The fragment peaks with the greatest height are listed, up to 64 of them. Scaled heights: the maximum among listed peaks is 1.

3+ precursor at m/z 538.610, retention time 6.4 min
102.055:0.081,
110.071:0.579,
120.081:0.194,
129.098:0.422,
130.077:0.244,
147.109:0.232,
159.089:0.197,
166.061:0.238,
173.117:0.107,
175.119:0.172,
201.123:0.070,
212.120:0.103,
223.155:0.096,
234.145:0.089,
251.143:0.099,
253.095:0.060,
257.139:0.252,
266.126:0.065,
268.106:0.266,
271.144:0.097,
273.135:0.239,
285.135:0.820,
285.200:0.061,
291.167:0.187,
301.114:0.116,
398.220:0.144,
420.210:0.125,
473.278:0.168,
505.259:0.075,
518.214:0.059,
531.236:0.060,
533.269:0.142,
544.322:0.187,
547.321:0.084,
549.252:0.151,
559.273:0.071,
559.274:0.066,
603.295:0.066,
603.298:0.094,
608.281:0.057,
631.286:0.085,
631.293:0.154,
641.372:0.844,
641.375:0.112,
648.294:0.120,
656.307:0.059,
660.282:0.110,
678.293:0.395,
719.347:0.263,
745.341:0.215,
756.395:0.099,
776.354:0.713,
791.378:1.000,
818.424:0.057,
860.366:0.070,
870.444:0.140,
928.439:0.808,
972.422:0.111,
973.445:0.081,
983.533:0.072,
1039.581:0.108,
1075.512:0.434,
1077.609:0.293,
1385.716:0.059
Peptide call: IDHAGHLNDPAAQVR
Reliability: 0.99
Formula: C68H108N24O22
Calculated monoisotopic mass: 1612.8070 Da
Matched intensity: 21%
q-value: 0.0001
Observed mass: 1612.808 Da
Residues the ladder does not order: I1-D2, H3-H6, A12-V14
Identified fragments: 110.071 is imm(H), 175.119 is y(1), 201.123 is a(2), 266.126 is internal HAG, 473.278 is y(4), 544.322 is y(5), 603.298 is a(6), 631.293 is b(6), 641.372 is y(6), 756.395 is y(7), 870.444 is y(8), 973.445 is b(9), 983.533 is y(9), 1385.716 is y(13)

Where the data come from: Protein cleavage by trypsin.